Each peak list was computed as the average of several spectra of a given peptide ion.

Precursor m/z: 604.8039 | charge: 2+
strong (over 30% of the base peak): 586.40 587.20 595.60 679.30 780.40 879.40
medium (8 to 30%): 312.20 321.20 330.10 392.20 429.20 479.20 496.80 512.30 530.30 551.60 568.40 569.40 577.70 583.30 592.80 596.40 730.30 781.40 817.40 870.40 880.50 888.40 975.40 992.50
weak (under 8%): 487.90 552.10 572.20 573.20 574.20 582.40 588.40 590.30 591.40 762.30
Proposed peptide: DTIVTAESASSK, 0.99
Modified residues: none
Calculated monoisotopic mass: 1207.5932 Da
Cleavages seen: 8 of 11
Protein's organism: Schizosaccharomyces pombe
Ion assignments:
- 321.20: y3
- 392.20: y4
- 479.20: y5
- 679.30: y7
- 780.40: y8
- 879.40: y9
- 992.50: y10
- 496.80: y10++
- 330.10: b3
- 429.20: b4
- 530.30: b5
- 730.30: b7
- 817.40: b8
- 888.40: b9
- 975.40: b10
- 590.30: y6-H2O
- 762.30: y8-H2O
- 487.90: y10-H2O++
- 312.20: b3-H2O
- 512.30: b5-H2O
- 583.30: b6-H2O
- 870.40: b9-H2O
- 595.60: precursor-H2O++
- 781.40: y8 isotope
- 880.50: y9 isotope

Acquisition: Sample origin: Schizosaccharomyces pombe. Fragmentation by CID. Fragment m/z values are accurate only to about 0.5.